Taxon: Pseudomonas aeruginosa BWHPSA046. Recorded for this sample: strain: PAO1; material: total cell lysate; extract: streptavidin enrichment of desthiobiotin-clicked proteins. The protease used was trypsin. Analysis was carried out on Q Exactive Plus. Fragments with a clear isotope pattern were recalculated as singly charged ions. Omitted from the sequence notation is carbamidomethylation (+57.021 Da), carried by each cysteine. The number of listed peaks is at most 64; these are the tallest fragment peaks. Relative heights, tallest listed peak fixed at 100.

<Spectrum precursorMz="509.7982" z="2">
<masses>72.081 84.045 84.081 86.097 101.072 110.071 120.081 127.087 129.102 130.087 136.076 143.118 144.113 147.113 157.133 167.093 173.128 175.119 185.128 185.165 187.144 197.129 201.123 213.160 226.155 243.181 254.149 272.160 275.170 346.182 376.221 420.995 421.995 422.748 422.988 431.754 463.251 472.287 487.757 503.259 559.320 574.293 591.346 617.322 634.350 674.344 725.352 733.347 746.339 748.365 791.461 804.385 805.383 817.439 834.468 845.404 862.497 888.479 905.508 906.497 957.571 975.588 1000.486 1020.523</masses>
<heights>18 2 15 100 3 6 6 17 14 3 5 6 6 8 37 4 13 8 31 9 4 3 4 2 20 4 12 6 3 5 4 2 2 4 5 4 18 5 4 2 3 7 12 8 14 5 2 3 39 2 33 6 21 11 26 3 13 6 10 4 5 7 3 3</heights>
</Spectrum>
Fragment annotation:
- 84.045: imm(Q-NH3)
- 84.081: imm(K-NH3)
- 86.097: imm(L/I)
- 101.072: imm(Q)
- 129.102: y1-H2O+
- 130.087: y1-NH3+
- 147.113: y1+
- 157.133: a2+
- 173.128: internal SI-CO
- 185.128: b2+
- 201.123: internal SI
- 254.149: b3-H2O+
- 272.160: b3+
- 275.170: y2+
- 376.221: y3+
- 463.251: y4+
- 617.322: y5-NH3+
- 634.350: y5+
- 817.439: y7-NH3+
- 834.468: y7+
- 888.479: y8-NH3+
- 905.508: y8+
Likeliest peptide: IASIK[Carbamyl]STQK (0.90)
Mods: carbamylation on K5 | Calculated monoisotopic mass: 1017.5819 Da | Precursor mass error: -0.0 ppm | Matched intensity: 52% | From protein: ATP synthase gamma chain (atpG, Q9HT19) | Species: Pseudomonas aeruginosa | Precursor neutral mass: 1017.582 Da | Residues the ladder does not order: none